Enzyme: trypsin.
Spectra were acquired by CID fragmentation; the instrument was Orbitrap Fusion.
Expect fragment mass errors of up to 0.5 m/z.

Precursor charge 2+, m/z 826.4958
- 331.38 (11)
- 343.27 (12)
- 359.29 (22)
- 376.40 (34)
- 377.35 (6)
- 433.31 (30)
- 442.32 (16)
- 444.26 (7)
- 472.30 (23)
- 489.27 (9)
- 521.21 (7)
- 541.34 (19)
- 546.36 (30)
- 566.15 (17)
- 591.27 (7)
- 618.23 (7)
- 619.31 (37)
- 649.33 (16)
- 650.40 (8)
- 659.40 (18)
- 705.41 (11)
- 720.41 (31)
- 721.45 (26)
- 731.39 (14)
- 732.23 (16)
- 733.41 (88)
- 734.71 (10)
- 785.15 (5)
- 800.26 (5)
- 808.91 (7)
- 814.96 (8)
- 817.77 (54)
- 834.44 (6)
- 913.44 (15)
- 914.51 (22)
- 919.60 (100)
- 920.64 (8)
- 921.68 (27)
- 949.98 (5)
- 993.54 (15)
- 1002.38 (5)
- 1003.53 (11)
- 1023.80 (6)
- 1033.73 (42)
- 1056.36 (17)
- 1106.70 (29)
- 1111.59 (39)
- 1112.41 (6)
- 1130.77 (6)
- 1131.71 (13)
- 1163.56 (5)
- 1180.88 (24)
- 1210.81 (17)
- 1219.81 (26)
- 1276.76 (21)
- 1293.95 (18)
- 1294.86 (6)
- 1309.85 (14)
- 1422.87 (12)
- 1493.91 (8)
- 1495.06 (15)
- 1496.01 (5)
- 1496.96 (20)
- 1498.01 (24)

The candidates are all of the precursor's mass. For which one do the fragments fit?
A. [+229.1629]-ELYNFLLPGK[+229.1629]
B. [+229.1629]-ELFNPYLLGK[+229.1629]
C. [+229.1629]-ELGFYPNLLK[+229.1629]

Candidate B. b and y ions that find a matching peak: 9 for A, 17 for B and 9 for C.

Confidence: high, 99%
Ion assignments:
331.38	a1
359.29	b1
376.40	y1
377.35	y1 isotope
433.31	y2
444.26	a2
472.30	b2
546.36	y3
619.31	b3
659.40	y4
705.41	a4
733.41	b4
817.77	prec-H2O++
919.60	y6
920.64	y6 isotope
993.54	b6
1033.73	y7
1106.70	b7
1163.56	y8-NH3
1180.88	y8
1219.81	b8
1276.76	b9
1293.95	y9
1294.86	y9 isotope